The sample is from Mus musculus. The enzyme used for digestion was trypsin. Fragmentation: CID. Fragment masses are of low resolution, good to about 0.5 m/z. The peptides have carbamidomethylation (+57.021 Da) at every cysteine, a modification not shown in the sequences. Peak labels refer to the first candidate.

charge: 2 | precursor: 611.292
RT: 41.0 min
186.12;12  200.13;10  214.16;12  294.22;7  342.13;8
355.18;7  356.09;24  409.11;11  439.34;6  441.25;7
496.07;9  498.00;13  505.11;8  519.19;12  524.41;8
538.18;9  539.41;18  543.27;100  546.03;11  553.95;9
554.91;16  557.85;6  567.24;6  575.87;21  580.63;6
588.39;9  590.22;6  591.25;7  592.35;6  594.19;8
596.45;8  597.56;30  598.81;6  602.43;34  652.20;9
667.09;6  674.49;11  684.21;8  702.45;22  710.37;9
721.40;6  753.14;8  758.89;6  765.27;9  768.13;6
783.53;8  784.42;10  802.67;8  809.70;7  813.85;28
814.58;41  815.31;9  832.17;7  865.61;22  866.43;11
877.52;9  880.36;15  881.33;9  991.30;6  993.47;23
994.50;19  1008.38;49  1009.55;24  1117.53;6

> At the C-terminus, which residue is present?
K, that is, lysine.

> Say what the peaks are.
m/z 294.22: y2+
m/z 409.11: y3+
m/z 538.18: y4+
m/z 765.27: y6+
m/z 880.36: y7+
m/z 1008.38: y8+
m/z 214.16: b2+
m/z 342.13: b3+
m/z 684.21: b6+
m/z 991.30: y8-NH3+
m/z 439.34: b4-H2O+
m/z 186.12: a2+
m/z 602.43: p-H2O++
m/z 881.33: y7+ isotope
m/z 1009.55: y8+ isotope

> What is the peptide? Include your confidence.
NVQDNLEDFK
How sure: 0.99

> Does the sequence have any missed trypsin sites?
No missed cleavages.